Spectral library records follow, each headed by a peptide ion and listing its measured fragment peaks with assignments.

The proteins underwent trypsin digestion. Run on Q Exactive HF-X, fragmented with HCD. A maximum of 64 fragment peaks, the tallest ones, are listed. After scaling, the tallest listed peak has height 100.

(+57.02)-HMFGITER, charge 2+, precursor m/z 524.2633
101.073(6)
102.057(11) immonium E
103.055(5)
104.055(8) immonium M
110.073(12) immonium H
120.083(100) immonium F
122.073(16)
129.104(34)
130.089(10)
133.063(9)
136.078(47)
143.120(7) int(GI-CO)
145.099(24)
147.115(19)
150.069(15)
167.095(100) a1
171.115(7) int(GI)
173.095(16)
175.122(23) y1
187.147(9) int(IT-CO)
193.100(65)
197.132(6) int(IT-H2O)
199.110(6)
201.126(8)
204.138(16)
215.142(14) int(IT)
217.099(7)
218.154(6)
221.095(12)
229.120(5)
231.115(5)
235.111(12)
243.137(6)
245.078(5)
248.164(6)
250.134(22)
262.145(9)
263.104(9)
281.110(9)
298.139(38) a2
300.954(5)
326.133(26) b2
377.172(6)
385.192(5)
388.184(5) y3-NH3
395.234(9)
404.734(6)
471.603(7)
471.928(5)
501.752(36)
506.262(5)
514.768(5)
531.313(5)
575.320(18) y5
618.354(6)
697.348(5)
722.393(82) y6
739.430(8)
769.384(6)
825.468(11)
826.467(28)
827.452(5)
835.381(5)
853.436(53) y7
P(correct): 85%

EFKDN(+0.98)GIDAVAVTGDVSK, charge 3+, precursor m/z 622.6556
115.088(5)
120.083(10) immonium F
127.052(6)
129.104(11) y1-H2O
136.078(5)
143.120(6)
145.063(4)
147.115(10) y1
157.136(5)
171.115(5)
171.152(6)
173.058(5)
173.131(22)
175.122(5)
183.152(32)
185.131(3)
187.147(5)
199.147(4)
201.126(10)
211.147(32)
226.158(8)
234.148(4) y2
244.169(100)
258.148(4)
270.112(19)
310.217(11)
342.189(4)
355.204(9)
359.200(5)
373.177(3)
383.198(11)
409.286(8)
438.246(6)
457.218(11)
469.806(4)
470.309(6)
474.263(4)
505.267(7) y5
514.240(11)
536.778(51)
592.816(3)
606.316(13) y6
613.329(3)
616.339(14) y13^2+
619.248(10)
656.425(3)
657.431(4)
705.389(9) y7
728.466(4)
729.417(16)
731.366(27) y15^2+
732.360(7)
776.425(17) y8
829.388(34)
830.379(7)
862.409(43)
881.481(7)
939.612(3)
975.495(11)
991.452(4) b9
1025.533(6)
1026.518(3)
1043.544(6) y11-H2O
1072.548(6)
P(correct): 85%